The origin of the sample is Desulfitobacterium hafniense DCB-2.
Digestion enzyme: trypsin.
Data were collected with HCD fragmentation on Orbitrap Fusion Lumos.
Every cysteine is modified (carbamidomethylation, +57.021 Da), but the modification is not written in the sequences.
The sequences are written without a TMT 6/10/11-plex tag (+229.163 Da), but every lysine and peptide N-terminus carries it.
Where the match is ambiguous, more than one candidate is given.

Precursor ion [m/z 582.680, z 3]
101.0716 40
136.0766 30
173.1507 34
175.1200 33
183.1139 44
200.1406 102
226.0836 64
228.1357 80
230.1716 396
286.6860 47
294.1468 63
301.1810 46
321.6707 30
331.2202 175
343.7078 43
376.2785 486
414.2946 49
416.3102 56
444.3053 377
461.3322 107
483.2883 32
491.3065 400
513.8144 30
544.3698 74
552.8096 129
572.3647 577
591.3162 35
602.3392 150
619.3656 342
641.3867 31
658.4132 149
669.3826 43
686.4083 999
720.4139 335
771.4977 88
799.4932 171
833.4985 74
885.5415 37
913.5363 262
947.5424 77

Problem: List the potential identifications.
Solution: TLQNINLTQDK
Estimated probability: 99%
Not ruled out: nothing close

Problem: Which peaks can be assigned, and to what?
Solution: 686.41 b4, 572.36 b3, 376.28 y1, 491.31 y2, 230.17 whole tag, 444.31 b2, 619.37 y3, 720.41 y4, 913.54 b6, 331.22 b1, 799.49 b5, 602.34 y3-NH3, 658.41 a4, 200.14 int. NI-CO, 771.50 a5, 228.14 int. NI, 947.54 y6, 544.37 a3, 833.50 y5, 416.31 a2, 301.18 y3-H2O++, 669.38 b4-NH3, 101.07 Q immonium, 885.54 a6

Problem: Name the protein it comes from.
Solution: DUF1232 domain-containing protein (Dhaf_0867, B8FX44), residues 25 to 35.

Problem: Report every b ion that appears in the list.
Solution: b1, b2, b3, b4, b5 and b6.

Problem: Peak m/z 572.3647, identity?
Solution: It is b3 at m/z 572.3647: the first 3 residues (TLQ), charge 1+.